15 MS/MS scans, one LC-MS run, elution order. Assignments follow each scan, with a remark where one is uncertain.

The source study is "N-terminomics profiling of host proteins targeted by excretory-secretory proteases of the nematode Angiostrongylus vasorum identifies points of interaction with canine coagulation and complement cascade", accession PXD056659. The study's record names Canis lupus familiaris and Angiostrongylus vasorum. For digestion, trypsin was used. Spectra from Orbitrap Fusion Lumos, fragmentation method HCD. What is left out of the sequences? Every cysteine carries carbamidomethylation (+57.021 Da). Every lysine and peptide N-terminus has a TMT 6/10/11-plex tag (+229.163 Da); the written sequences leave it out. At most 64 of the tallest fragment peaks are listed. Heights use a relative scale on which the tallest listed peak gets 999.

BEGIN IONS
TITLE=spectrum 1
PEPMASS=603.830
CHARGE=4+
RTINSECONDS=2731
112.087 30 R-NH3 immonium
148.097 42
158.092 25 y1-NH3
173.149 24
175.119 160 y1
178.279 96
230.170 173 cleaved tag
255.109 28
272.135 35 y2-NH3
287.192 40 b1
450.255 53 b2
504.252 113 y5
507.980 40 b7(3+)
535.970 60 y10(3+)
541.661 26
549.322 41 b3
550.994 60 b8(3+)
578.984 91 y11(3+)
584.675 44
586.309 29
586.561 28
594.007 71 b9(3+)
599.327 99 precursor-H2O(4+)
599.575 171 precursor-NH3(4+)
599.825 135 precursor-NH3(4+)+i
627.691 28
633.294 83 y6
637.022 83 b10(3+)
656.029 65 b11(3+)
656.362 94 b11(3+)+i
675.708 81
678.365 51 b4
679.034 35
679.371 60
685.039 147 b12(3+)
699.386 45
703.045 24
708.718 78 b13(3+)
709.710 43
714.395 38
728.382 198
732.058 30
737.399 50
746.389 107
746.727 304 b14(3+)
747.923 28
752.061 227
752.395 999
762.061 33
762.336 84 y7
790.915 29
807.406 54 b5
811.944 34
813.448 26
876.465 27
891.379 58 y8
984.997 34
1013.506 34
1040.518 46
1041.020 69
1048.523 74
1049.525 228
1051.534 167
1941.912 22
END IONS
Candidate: GYVEEKKEEEGSANR
Probability correct: 99%
Also possible: none
Formula: C95[13C]12H173N24[15N]3O35
Precursor neutral mass: 2411.291 Da
Order not shown by the fragments: none

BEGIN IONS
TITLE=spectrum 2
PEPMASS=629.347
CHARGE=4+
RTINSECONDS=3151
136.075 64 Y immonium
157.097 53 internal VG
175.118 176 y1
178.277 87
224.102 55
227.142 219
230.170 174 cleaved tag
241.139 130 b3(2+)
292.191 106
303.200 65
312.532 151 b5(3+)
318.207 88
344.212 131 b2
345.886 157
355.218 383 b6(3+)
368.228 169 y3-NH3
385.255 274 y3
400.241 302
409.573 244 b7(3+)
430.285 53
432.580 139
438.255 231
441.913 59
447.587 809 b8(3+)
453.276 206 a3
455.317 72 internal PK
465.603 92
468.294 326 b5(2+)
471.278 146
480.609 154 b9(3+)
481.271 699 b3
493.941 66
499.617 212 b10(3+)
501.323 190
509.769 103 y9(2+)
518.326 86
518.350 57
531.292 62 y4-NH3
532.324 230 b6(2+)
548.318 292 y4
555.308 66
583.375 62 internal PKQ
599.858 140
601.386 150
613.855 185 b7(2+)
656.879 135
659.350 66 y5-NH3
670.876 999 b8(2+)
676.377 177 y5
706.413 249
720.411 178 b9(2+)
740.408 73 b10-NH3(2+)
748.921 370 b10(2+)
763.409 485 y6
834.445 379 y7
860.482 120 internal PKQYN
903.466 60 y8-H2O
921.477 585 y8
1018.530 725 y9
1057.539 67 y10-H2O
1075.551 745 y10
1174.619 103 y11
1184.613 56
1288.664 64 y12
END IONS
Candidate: GGHPKQYNVGPSASQYPLR
Probability correct: 99%
Also possible: none
Formula: C107[13C]8H178N30[15N]2O31
Precursor neutral mass: 2513.359 Da
Order not shown by the fragments: G1-G2, P4-K5, P17-L18

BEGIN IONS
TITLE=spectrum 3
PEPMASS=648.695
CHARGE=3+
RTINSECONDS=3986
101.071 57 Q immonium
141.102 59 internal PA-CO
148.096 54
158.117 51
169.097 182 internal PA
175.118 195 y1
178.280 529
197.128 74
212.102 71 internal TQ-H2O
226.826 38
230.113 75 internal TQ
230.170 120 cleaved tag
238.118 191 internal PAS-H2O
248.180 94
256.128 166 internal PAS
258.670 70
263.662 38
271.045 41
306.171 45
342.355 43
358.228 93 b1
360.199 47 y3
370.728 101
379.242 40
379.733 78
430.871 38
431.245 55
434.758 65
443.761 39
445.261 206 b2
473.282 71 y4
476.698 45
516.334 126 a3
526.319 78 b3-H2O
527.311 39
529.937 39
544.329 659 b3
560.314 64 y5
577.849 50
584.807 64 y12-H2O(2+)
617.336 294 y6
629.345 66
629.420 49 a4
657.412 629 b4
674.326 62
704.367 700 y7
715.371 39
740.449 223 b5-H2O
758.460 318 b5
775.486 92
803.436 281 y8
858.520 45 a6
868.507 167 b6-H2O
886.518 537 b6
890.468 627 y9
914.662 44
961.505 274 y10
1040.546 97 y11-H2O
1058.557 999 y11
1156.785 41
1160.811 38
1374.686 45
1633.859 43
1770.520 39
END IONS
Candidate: QSVLTQPASVSGSLGQR
Probability correct: 99%
Also possible: none
Formula: C79[13C]4H143N24[15N]O28
Precursor neutral mass: 1943.063 Da
Order not shown by the fragments: G15-Q16

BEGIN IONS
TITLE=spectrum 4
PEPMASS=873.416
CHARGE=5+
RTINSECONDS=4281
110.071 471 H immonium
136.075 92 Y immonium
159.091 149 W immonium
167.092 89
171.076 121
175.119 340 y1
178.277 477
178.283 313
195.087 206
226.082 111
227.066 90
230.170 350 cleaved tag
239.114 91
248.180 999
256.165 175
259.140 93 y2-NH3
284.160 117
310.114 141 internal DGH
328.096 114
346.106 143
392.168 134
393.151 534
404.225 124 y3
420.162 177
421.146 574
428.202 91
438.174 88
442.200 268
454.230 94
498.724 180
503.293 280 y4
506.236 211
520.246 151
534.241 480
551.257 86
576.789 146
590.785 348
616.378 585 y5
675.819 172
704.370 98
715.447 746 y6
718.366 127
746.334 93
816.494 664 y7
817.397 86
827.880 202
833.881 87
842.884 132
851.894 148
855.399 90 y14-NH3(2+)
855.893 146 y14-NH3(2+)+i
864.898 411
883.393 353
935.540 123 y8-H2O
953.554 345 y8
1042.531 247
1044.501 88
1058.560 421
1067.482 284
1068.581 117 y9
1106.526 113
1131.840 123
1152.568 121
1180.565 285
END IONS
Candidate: QDGHLWCSTTSNYEQDQKYSFCTDHTVLVQTR
Probability correct: 90%
Also possible: none
Formula: C182[13C]8H286N50[15N]2O62S2
Precursor neutral mass: 4362.044 Da
Order not shown by the fragments: Q1-T23, Q30-T31

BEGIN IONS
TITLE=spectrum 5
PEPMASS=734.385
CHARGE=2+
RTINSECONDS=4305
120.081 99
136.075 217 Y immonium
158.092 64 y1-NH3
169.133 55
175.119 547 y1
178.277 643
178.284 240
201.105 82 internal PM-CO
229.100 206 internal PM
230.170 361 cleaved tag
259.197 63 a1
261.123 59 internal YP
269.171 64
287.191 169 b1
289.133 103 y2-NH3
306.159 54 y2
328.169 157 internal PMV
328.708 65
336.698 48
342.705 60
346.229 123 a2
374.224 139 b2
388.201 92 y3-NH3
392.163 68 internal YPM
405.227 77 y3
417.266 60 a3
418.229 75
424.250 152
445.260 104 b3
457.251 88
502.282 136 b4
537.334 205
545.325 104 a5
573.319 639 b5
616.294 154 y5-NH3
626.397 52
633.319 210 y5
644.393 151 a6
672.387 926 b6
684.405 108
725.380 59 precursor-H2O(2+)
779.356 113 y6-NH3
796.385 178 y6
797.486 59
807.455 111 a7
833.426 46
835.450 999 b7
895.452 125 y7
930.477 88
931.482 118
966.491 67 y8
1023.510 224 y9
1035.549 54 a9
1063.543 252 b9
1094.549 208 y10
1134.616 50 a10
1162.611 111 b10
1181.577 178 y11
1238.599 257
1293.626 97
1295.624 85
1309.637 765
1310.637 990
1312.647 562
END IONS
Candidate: GSAGAVYPMVMR
Probability correct: 99%
Also possible: none
Formula: C61[13C]4H107N16[15N]O17S2
Precursor neutral mass: 1466.755 Da
Order not shown by the fragments: P8-M9

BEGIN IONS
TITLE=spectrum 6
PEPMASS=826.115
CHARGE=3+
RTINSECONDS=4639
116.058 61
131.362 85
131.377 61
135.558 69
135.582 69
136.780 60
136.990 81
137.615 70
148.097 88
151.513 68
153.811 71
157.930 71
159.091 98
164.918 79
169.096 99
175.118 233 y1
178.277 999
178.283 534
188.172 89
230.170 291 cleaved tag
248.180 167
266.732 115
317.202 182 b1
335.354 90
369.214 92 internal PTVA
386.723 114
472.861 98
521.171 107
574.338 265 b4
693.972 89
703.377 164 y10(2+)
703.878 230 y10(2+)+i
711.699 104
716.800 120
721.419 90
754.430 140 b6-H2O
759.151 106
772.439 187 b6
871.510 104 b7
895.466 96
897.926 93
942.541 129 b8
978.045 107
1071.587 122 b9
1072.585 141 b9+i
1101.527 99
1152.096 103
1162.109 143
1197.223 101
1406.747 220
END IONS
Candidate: SLGSPTVAEPAMIAECKTR
Probability correct: 90%
Also possible: none
Formula: C100[13C]8H184N26[15N]2O33S2
Precursor neutral mass: 2475.323 Da
Order not shown by the fragments: L2-S4, P5-T6, P10-T18

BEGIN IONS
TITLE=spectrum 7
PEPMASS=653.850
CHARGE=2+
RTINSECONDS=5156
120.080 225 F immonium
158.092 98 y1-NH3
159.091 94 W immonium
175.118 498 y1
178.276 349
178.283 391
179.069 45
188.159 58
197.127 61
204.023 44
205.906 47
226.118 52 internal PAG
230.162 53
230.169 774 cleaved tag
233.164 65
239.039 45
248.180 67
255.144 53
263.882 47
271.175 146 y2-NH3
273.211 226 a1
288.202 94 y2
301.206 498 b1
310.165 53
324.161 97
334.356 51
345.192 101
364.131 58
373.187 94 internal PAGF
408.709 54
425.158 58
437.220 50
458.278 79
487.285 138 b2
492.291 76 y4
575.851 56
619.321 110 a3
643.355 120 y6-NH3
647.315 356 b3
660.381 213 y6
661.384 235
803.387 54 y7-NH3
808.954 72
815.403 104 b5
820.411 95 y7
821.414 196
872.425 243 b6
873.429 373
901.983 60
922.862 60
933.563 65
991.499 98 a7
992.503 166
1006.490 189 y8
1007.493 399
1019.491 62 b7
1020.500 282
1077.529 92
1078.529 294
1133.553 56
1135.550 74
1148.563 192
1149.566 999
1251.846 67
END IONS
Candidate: AWCPAGFIR
Probability correct: 95%
Also possible: none
Formula: C58[13C]4H92N15[15N]O13S
From protein: Hemicentin-2 (HMCN2, A0A8P0NL49)
Precursor neutral mass: 1305.685 Da
Order not shown by the fragments: P4-A5

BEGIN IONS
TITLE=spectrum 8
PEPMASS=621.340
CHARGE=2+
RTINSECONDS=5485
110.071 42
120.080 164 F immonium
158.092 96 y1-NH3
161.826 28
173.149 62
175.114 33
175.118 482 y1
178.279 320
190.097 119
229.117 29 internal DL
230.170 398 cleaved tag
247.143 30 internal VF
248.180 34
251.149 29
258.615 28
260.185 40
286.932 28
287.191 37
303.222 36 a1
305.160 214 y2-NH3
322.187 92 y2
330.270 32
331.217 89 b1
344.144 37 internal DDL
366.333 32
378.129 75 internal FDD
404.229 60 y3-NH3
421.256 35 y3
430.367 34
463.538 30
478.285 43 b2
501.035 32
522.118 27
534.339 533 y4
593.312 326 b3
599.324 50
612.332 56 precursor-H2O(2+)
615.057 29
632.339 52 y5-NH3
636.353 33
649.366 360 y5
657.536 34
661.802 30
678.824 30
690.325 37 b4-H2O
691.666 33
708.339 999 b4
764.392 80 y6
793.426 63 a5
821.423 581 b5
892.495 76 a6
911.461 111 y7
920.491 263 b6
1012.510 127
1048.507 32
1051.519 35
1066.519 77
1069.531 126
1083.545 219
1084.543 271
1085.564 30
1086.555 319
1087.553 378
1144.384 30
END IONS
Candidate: TFDDLVFR
Probability correct: 99%
Also possible: none
Formula: C55[13C]4H89N12[15N]O16
Precursor neutral mass: 1240.665 Da
Order not shown by the fragments: none

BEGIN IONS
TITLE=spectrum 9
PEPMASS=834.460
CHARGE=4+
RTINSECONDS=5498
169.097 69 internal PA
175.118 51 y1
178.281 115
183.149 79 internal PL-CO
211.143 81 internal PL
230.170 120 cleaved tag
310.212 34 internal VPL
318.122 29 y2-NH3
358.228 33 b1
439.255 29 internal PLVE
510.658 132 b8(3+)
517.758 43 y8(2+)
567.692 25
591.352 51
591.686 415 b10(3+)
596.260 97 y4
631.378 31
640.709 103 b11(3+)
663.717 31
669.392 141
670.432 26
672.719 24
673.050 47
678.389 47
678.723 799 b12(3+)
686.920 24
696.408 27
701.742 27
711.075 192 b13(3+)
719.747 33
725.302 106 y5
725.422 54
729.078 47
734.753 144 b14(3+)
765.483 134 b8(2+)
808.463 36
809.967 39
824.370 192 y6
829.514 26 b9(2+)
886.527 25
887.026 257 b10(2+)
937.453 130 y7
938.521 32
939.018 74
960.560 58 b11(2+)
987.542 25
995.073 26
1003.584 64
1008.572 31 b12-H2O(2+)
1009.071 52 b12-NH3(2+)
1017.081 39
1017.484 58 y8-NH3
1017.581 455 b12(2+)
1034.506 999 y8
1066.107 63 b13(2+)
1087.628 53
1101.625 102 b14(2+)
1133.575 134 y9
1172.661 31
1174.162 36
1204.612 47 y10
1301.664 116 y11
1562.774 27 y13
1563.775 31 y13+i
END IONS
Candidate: QAKALSKDQDFNPAVPLVENFCR
Probability correct: 99%
Also possible: none
Formula: C140[13C]12H243N36[15N]3O42S
From protein: Prothrombin (F2, A0A8C0SEK6)
Precursor neutral mass: 3333.811 Da
Order not shown by the fragments: A2-D8, N20-C22

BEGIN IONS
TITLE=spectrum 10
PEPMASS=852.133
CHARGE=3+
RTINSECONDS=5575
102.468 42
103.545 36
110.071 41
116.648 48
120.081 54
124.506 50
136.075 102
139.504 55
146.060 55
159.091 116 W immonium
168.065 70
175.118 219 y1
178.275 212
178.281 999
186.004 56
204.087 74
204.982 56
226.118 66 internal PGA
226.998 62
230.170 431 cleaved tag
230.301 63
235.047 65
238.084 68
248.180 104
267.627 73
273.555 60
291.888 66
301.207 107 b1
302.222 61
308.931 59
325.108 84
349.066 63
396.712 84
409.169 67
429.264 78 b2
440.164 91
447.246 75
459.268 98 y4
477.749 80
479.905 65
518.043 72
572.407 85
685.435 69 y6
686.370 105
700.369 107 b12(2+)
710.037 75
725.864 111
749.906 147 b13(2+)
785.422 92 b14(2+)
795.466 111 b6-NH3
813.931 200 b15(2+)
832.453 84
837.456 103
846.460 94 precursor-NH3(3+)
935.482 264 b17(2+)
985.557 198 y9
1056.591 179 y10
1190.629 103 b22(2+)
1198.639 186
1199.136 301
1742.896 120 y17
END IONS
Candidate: AQAGVRPGATCTVAGWGLLGLNR
Probability correct: 90%
Also possible: none
Formula: C108[13C]4H185N34[15N]O31S
From protein: Peptidase S1 domain-containing protein (A0A8C0RIH2)
Precursor neutral mass: 2553.377 Da
Order not shown by the fragments: A3-R6, P7-T12, W16-G17, G20-N22

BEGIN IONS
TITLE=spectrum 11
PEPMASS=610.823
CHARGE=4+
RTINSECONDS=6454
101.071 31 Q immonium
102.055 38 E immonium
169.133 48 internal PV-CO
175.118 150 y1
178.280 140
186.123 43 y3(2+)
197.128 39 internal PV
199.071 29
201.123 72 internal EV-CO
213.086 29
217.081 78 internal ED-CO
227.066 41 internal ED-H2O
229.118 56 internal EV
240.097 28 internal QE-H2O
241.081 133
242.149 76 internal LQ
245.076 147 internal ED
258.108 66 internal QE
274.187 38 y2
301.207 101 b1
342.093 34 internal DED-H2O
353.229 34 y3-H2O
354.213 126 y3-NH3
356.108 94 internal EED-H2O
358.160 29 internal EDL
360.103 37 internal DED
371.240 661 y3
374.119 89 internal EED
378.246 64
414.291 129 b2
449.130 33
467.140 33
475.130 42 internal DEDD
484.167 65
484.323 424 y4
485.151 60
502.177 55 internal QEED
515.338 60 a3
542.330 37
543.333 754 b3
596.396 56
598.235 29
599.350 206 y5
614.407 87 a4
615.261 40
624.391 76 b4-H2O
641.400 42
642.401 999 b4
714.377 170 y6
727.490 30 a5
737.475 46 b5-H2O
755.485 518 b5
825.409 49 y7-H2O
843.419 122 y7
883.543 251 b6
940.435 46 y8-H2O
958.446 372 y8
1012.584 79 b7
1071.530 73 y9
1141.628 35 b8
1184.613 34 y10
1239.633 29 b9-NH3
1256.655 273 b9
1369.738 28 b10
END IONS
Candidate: ALEVLQEEDLIDEDDIPVR
Probability correct: 99%
Also possible: none
Formula: C103[13C]4H175N24[15N]O39
Precursor neutral mass: 2439.263 Da
Order not shown by the fragments: none

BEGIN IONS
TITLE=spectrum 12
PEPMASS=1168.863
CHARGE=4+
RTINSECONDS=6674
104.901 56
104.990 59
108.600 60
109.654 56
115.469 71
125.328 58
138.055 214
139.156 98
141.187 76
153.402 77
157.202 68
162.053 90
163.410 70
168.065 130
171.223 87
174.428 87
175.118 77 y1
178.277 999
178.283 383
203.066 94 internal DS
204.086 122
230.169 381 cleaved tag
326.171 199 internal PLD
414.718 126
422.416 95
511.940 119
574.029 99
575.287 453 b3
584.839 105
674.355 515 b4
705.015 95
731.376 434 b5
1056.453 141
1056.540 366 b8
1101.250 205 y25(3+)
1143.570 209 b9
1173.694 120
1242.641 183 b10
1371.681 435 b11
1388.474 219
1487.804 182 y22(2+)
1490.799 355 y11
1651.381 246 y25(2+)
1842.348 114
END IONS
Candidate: SEEVGPLDSVEPTEEEENQVIKLTAPVEIGMKMNSR
Probability correct: 90%
Also possible: none
Formula: C192[13C]12H338N47[15N]3O69S2
From protein: Promotilin (A0A8C0RCH9)
Precursor neutral mass: 4671.423 Da
Order not shown by the fragments: S1-E3, P6-D8, P12-E14, E15-A25, P26-S35

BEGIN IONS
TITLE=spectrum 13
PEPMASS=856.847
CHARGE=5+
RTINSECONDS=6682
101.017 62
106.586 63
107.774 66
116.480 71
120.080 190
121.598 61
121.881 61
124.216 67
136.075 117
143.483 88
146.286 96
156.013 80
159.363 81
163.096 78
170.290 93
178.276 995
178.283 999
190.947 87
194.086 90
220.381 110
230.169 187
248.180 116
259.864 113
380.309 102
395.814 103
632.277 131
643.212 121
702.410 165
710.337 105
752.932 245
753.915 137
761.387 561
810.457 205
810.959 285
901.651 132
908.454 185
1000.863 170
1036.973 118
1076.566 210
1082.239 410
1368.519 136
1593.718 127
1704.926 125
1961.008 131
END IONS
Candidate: no confident match
Precursor neutral mass: 4279.199 Da

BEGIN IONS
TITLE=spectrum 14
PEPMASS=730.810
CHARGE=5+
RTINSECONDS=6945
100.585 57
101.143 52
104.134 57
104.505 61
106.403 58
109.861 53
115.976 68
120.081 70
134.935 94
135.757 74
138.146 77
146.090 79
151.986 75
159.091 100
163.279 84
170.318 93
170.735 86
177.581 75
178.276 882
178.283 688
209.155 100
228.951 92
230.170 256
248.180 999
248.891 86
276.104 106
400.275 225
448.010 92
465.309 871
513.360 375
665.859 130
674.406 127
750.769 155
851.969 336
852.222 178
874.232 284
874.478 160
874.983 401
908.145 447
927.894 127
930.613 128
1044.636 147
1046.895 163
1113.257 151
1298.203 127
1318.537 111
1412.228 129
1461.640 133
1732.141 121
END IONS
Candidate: no peptide assigned
Precursor neutral mass: 3649.014 Da

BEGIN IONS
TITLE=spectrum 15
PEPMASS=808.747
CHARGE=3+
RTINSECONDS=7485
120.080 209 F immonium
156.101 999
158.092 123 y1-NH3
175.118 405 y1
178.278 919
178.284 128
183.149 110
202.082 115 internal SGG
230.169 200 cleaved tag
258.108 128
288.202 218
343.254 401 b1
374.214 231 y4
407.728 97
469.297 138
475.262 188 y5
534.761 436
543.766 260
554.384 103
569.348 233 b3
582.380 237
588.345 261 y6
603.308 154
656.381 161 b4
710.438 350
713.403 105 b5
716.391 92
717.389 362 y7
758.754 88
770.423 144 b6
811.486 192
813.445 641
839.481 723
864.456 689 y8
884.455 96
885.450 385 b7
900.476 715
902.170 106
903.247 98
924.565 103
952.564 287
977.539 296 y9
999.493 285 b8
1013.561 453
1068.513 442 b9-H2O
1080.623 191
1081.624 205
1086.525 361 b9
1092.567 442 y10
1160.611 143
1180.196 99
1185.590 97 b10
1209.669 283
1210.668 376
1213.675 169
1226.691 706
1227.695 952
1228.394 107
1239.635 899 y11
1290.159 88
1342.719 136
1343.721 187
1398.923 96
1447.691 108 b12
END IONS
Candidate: LPESGGDNSVFDIFELTGAAR
Probability correct: 99%
Also possible: none
Formula: C104[13C]4H167N26[15N]O36
Precursor neutral mass: 2423.219 Da
Order not shown by the fragments: P2-E3, G18-A20